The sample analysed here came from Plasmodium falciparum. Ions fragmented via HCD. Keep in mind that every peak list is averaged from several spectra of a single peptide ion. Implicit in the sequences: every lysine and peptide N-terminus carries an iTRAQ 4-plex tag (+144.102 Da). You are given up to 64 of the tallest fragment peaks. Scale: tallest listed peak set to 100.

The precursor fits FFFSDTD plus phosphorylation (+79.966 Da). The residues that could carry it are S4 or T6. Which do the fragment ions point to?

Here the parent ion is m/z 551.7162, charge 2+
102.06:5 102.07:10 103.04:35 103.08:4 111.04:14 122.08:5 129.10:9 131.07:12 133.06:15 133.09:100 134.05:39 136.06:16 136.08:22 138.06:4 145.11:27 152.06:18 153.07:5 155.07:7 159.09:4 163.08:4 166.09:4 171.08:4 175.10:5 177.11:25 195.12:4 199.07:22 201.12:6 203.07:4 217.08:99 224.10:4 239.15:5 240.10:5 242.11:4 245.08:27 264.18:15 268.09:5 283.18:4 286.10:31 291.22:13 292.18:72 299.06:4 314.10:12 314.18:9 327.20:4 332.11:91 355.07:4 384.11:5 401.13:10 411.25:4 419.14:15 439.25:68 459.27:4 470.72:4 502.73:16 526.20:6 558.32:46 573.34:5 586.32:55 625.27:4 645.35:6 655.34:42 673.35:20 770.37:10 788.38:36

The location is T6: FFFSDT[Phospho]D. b4+ at 673.35 and b5+ at 788.38 can be matched with the modification on T6, but not with it on S4.

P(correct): 99%
Explained peaks: 134.05 [y1+], 145.11 [whole tag], 203.07 [internal SD], 217.08 [y2-H3PO4+], 264.18 [a1+], 292.18 [b1+], 332.11 [y3-H3PO4+], 411.25 [a2+], 419.14 [y4-H3PO4+], 439.25 [b2+], 502.73 [prec-H3PO4++], 558.32 [a3+], 586.32 [b3+], 645.35 [a4+], 655.34 [b4-H2O+], 673.35 [b4+], 770.37 [b5-H2O+], 788.38 [b5+]